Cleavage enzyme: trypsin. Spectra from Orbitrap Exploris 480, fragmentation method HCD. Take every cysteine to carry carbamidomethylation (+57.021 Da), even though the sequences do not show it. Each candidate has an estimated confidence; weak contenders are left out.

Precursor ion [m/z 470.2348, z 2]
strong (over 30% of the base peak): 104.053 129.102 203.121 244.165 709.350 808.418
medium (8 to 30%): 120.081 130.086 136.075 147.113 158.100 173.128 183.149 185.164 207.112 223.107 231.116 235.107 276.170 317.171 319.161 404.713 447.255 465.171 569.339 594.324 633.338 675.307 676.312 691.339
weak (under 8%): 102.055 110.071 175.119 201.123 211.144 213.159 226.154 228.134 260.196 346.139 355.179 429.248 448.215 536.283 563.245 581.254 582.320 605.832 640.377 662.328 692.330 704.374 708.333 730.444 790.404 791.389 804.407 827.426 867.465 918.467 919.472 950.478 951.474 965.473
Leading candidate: MVDFKGDK
P(correct): 99%
Modified residues: none
Stretches of unproven order: G6-D7
Marked peaks: imm(M) = 104.053, imm(F) = 120.081, y1-H2O = 129.102, y1-NH3 = 130.086, y1 = 147.113, a2 = 203.121, b2 = 231.116, internal FK = 276.170, y3 = 319.161, b3 = 346.139, y6^2 = 355.179, y7^2 = 404.713, y4-H2O = 429.248, y4 = 447.255, internal DFKG = 448.215, y5 = 594.324, y6-H2O = 691.339, y6-NH3 = 692.330, y6 = 709.350, y7-H2O = 790.404, y7-NH3 = 791.389, y7 = 808.418